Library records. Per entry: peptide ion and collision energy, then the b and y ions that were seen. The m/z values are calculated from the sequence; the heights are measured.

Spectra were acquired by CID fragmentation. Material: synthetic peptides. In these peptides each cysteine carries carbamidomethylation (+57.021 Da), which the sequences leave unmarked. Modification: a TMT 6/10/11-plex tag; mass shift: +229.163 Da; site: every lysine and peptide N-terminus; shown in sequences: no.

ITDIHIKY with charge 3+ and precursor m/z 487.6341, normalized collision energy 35
(395.245, 18) y4++;
(405.240, 33) b5++;
(444.302, 1) b2;
(451.787, 100) y5++;
(461.782, 13) b6++;
(539.339, 32) y2;
(559.329, 87) b3;
(640.411, 4) b7++;
(652.423, 29) y3;
(672.413, 17) b4;
(809.472, 1) b5

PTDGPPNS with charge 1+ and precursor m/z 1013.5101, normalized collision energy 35
(414.198, 2) y4;
(428.271, 5) b2;
(471.220, 2) y5;
(543.298, 100) b3;
(600.319, 15) b4;
(697.372, 5) b5;
(794.425, 1) b6;
(908.468, 16) b7

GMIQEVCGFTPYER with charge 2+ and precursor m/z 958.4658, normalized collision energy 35
(287.192, 14) b1;
(418.232, 47) b2;
(435.211, 2) y7++;
(467.225, 3) y3;
(531.316, 40) b3;
(564.278, 57) y4;
(564.761, 9) y9++;
(659.375, 42) b4;
(665.325, 21) y5;
(749.853, 2) y12++;
(788.417, 100) b5;
(812.394, 8) y6;
(815.374, 4) y13++;
(869.415, 43) y7;
(887.486, 71) b6;
(1029.446, 56) y8;
(1047.516, 27) b7;
(1104.538, 21) b8;
(1128.514, 65) y9;
(1251.606, 32) b9;
(1257.557, 35) y10;
(1352.654, 54) b10;
(1385.615, 43) y11;
(1498.699, 26) y12;
(1612.770, 3) b12;
(1629.740, 10) y13;
(1741.813, 20) b13

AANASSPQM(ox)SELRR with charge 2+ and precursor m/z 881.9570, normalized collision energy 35
(372.244, 2) b2;
(444.304, 6) y3;
(486.287, 5) b3;
(557.324, 3) b4;
(573.347, 5) y4;
(639.317, 2) y11++;
(644.357, 8) b5;
(660.379, 4) y5;
(696.338, 2) y12++;
(731.389, 6) b6;
(731.857, 5) y13++;
(794.901, 10) b13++;
(807.414, 13) y6;
(828.441, 100) b7;
(956.500, 2) b8;
(1032.526, 3) y8;
(1119.557, 3) y9;
(1206.590, 1) y10;
(1277.627, 2) y11;
(1319.610, 5) b11;
(1432.694, 2) b12;
(1588.795, 28) b13

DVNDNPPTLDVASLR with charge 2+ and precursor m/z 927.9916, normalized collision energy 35
(345.197, 9) b1;
(375.235, 1) y3;
(444.266, 6) b2;
(446.272, 2) y4;
(545.341, 36) y5;
(558.308, 8) b3;
(660.367, 4) y6;
(673.335, 100) b4;
(773.452, 2) y7;
(787.378, 44) b5;
(874.499, 1) y8;
(884.431, 5) b6;
(971.552, 14) y9;
(1068.605, 51) y10;
(1082.532, 2) b8;
(1182.648, 74) y11;
(1195.616, 2) b9;
(1297.675, 4) y12;
(1310.643, 24) b10;
(1409.711, 2) b11;
(1411.718, 7) y13;
(1480.748, 2) b12;
(1510.786, 6) y14;
(1680.864, 3) b14

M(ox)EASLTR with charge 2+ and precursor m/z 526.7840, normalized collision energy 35
(175.119, 47) y1;
(274.164, 1) y5++;
(276.167, 6) y2;
(338.685, 3) y6++;
(377.206, 22) b1;
(389.251, 11) y3;
(476.283, 15) y4;
(506.248, 72) b2;
(547.320, 100) y5;
(577.285, 12) b3;
(664.317, 18) b4;
(676.362, 33) y6;
(777.401, 38) b5;
(878.449, 46) b6

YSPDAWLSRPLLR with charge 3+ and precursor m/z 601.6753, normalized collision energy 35
(175.119, 3) y1;
(371.240, 2) y6++;
(393.234, 6) b1;
(427.782, 1) y7++;
(480.266, 8) b2;
(498.340, 15) y4;
(520.822, 2) y8++;
(556.340, 100) y9++;
(653.343, 11) b9++;
(654.441, 2) y5;
(662.380, 5) y11++;
(692.345, 73) b4;
(705.896, 11) y12++;
(741.473, 1) y6;
(758.411, 13) b11++;
(763.382, 22) b5;
(814.954, 41) b12++;
(949.462, 9) b6;
(1062.546, 1) b7

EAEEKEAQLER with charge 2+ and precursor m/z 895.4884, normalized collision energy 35
(304.162, 2) y2;
(359.213, 16) b1;
(417.246, 6) y3;
(430.250, 11) b2;
(523.300, 3) b5++;
(545.304, 6) y4;
(551.825, 24) y7++;
(559.292, 25) b3;
(587.821, 6) b6++;
(616.341, 100) y5;
(623.340, 7) b7++;
(680.867, 4) y9++;
(687.369, 31) b8++;
(688.335, 38) b4;
(716.386, 97) y10++;
(743.911, 20) b9++;
(745.384, 20) y6;
(808.433, 46) b10++;
(1045.593, 14) b5;
(1102.642, 28) y7;
(1174.636, 50) b6;
(1231.684, 20) y8;
(1245.673, 11) b7;
(1360.727, 7) y9;
(1373.731, 8) b8;
(1431.764, 15) y10;
(1486.815, 7) b9;
(1615.858, 44) b10

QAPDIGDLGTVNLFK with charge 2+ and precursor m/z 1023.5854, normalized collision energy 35
(358.229, 31) b1;
(376.276, 16) y1;
(429.266, 39) b2;
(523.344, 21) y2;
(526.319, 1) b3;
(618.363, 1) y9++;
(636.428, 12) y3;
(641.346, 81) b4;
(750.471, 28) y4;
(754.430, 21) b5;
(809.456, 4) y13++;
(811.451, 7) b6;
(844.975, 4) y14++;
(849.540, 11) y5;
(926.478, 100) b7;
(950.587, 9) y6;
(1007.609, 28) y7;
(1039.562, 10) b8;
(1096.584, 7) b9;
(1120.693, 96) y8;
(1197.631, 7) b10;
(1235.720, 10) y9;
(1292.741, 43) y10;
(1296.700, 10) b11;
(1405.825, 73) y11;
(1410.743, 10) b12;
(1520.852, 4) y12;
(1523.827, 13) b13;
(1617.905, 71) y13;
(1670.895, 17) b14;
(1688.942, 26) y14